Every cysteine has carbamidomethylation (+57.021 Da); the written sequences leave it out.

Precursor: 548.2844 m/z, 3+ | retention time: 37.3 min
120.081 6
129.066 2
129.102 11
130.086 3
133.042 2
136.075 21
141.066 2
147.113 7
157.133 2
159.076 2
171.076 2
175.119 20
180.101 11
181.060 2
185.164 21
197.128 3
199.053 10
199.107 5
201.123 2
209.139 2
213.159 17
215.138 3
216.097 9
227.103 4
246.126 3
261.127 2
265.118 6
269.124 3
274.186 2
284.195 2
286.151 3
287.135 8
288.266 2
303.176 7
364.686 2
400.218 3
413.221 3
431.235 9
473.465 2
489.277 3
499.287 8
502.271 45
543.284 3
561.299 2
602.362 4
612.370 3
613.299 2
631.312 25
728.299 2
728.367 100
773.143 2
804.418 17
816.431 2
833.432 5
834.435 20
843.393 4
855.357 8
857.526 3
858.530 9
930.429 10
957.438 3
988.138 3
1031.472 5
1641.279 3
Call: VLASQITSDPEAQQR [0.99]
Mods: none
Precursor neutral mass: 1641.831 Da
Residues the ladder does not order: V1-L2, S4-Q5
Interpreted peaks:
141.07,internal AS-H2O
159.08,internal AS
175.12,y1
185.16,a2
197.13,internal IT-H2O
199.11,internal PE-CO
213.16,b2
215.14,internal IT
216.10,internal SQ
227.10,internal PE
269.12,internal ASQ-H2O
284.20,b3
286.15,y2-NH3
287.14,internal ASQ
303.18,y2
364.69,y6++
400.22,internal LASQ
413.22,y3-H2O
431.24,y3
499.29,b5
502.27,y4
612.37,b6
613.30,y5-H2O
631.31,y5
728.37,y6
843.39,y7
930.43,y8
1031.47,y9

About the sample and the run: Source organism: Schistosoma mansoni. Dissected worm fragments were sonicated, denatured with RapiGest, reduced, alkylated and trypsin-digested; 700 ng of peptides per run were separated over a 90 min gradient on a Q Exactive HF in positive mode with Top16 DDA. Conditions of this sample: material: esophageal fragment of adult worm; time: adult, 45 days after mouse infection. Protein digestion was performed with trypsin. Note that the instrument was Q Exactive HF.